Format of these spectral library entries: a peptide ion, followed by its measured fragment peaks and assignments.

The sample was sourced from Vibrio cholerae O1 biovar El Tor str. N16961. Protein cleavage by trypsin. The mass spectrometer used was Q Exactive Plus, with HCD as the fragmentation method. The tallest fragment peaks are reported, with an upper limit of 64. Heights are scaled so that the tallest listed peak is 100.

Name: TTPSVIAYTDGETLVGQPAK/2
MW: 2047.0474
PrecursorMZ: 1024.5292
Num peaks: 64
129.102 19 y1-H2O
130.086 14 y1-NH3
136.075 7 immonium Y
147.112 18 y1
157.097 11 int VG
167.081 24
174.159 7
175.106 10 a2
185.091 34 b2-H2O
203.102 14 b2
238.153 7
256.164 14
266.149 91 int PSV-H2O
284.159 76 int PSV
315.201 99 y3
355.196 7
367.197 7
369.174 15 b4-H2O
369.248 26
397.243 40 int PSVI
426.234 8 y4-NH3
440.292 9
450.233 22
450.279 7
468.242 28 b5-H2O
468.287 14
480.278 7
486.251 13 b5
498.291 7
500.281 87 y5
563.318 17
581.329 20 b6-H2O
599.347 39
613.330 7
631.342 13 int PSVIAY
634.354 13
649.427 26
652.363 17 b7-H2O
670.379 9 b7
712.430 14 y7
714.378 10
716.357 7 y14-H2O²⁺
758.451 12
813.481 19 y8
815.430 8 b8-H2O
847.411 9
851.371 7
901.417 7
923.483 12 y18²⁺
942.523 7 y9
950.445 7
999.543 51 y10
1058.507 11
1064.491 9
1114.571 43 y11
1135.528 8
1176.647 8
1215.617 87 y12
1361.683 8
1378.679 94 y13
1431.698 7 b14-H2O
1432.690 9 y14-NH3
1449.717 100 b14
1562.799 53 y15
Probability: 99%

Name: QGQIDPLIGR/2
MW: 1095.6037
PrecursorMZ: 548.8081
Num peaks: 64
101.071 11 a1
120.080 7
129.065 4
129.102 10
130.065 5
130.086 5
136.075 10
147.112 6
157.133 12
158.091 3 a2
168.076 11 b2-H2O
169.060 4 b2-NH3
171.112 5 int IG
175.118 9 y1
181.096 5
183.149 6 int PL-CO
185.128 4
186.087 8 b2
187.143 5
197.128 6
198.086 4
199.107 8
201.123 6
203.120 3
211.143 6 int PL
216.096 5
231.115 6
232.139 10 y2
234.144 3
237.122 15
245.111 4
265.116 5
272.171 3
283.142 5
294.179 3
296.134 7 b3-H2O
297.118 32 b3-NH3
312.191 4
314.144 7 b3
345.222 5 y3
365.183 5
382.209 5
410.201 3 b4-NH3
491.784 5
524.244 13 b5-H2O
539.802 10 precursor-H2O²⁺
555.359 100 y5
600.344 10
636.307 7
670.385 22 y6
671.381 30
734.371 6
767.344 12
783.467 11 y7
784.466 20
828.400 3
833.441 8
880.431 5
885.512 19
895.507 3
911.379 8
911.540 3
968.549 6 y9
982.565 5
Probability: 99%

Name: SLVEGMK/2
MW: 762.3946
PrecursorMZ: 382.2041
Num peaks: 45
104.052 3 immonium M
120.080 14
128.106 3
129.102 10 y1-H2O
130.085 5 y1-NH3
131.081 2
136.075 5
147.112 13 y1
158.091 3
159.075 2
159.112 4
169.133 4
173.128 100 a2
175.118 7
185.164 6 int LV-CO
197.127 3
201.122 20 b2
213.158 2 int LV
217.136 4
229.116 4 int VE
233.163 8
235.143 2
240.133 2
264.664 3
278.153 4 y2
286.138 13 int VEG
335.173 23 y3
341.180 5
360.233 2
374.214 4
389.184 2
417.178 2 int VEGM
431.270 2
440.258 2
446.203 9 y4-H2O
464.215 17 y4
485.244 2
503.255 11
528.323 18
539.328 2
563.283 65 y5
616.335 3
643.352 4
676.367 5 y6
774.389 3
Probability: 99%

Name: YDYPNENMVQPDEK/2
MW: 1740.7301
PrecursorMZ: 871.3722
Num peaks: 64
110.071 2
129.102 7 y1-H2O
130.086 4 y1-NH3
136.075 80 immonium Y
147.112 9 y1
167.081 2
175.118 3
212.103 14 int PN
213.086 5 int PD
229.571 2
233.091 3
233.128 3 int YP-CO
240.131 2
244.092 4 int NE
244.164 2
251.101 11 a2
258.144 11 y2-H2O
261.122 2 int YP
262.149 5
276.154 25 y2
279.096 38 b2
310.175 2
341.145 12 int PNE
342.128 6 int PDE
391.181 7 y3
438.159 5
442.157 3 b3
455.186 7 int PNEN
470.223 7 y4-H2O
488.233 100 y4
493.207 2
569.194 4
586.231 9
598.281 12 y5-H2O
599.266 23 y5-NH3
616.291 16 y5
619.237 5
628.305 2
642.277 6 y11-NH3²⁺
649.426 14
650.794 16 y11²⁺
685.292 9 int PNENMV
702.322 2
715.358 18 y6
732.327 10 y12²⁺
743.317 3
782.296 2 b6
795.335 2
796.324 10
813.352 15
846.404 9 y7
879.323 3
943.406 2 y8-NH3
960.437 20 y8
976.414 3
1025.428 5
1027.371 2 b8
1089.474 11 y9
1154.492 2
1203.534 16 y10
1282.559 3 y11-H2O
1283.543 3 y11-NH3
1300.288 2
1300.578 44 y11
Probability: 99%